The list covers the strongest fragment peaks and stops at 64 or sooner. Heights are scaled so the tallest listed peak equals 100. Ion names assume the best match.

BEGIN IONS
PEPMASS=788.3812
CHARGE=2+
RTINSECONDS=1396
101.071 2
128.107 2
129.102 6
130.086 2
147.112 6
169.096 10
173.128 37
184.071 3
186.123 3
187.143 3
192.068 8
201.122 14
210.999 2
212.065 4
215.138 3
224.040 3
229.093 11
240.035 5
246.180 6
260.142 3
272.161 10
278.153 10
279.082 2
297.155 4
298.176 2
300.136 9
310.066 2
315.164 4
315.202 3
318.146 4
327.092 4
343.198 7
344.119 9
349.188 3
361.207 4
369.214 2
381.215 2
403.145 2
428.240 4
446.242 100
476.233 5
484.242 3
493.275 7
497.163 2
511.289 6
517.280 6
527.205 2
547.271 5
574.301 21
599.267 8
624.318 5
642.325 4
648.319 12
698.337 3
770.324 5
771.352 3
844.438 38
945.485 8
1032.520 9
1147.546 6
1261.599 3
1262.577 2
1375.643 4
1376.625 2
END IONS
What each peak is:
  147.112 y1 +K
  246.180 y2 +V
  361.207 y3 +D
  476.233 y4 +D
  547.271 y5 +A
  648.319 y6 +T
  844.438 y8 +PV
  945.485 y9 +T
  1032.520 y10 +S
  1147.546 y11 +D
  1261.599 y12 +N
  1375.643 y13 +N
  201.122 b2 +TV
  315.164 b3 +N
  129.102 y1-H2O
  130.086 y1-NH3
  343.198 y3-H2O
  297.155 b3-H2O
  527.205 b5-NH3
  173.128 a2
  272.161 int. VTA
  298.176 int. TPV
  344.119 int. NND
  369.214 int. PVTA
  403.145 int. TADD
  484.242 int. PVTAD
  599.267 int. PVTADD
Top candidate: TVNNDSTPVTADDVK
Certainty: confident
Modified residues: none; Chemical formula: C64H106N18O28; Calculated monoisotopic mass: 1574.7424 Da; Cleavages seen: 12 of 14; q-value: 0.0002

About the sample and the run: The enzyme used for digestion was trypsin. Recorded on Q Exactive HF.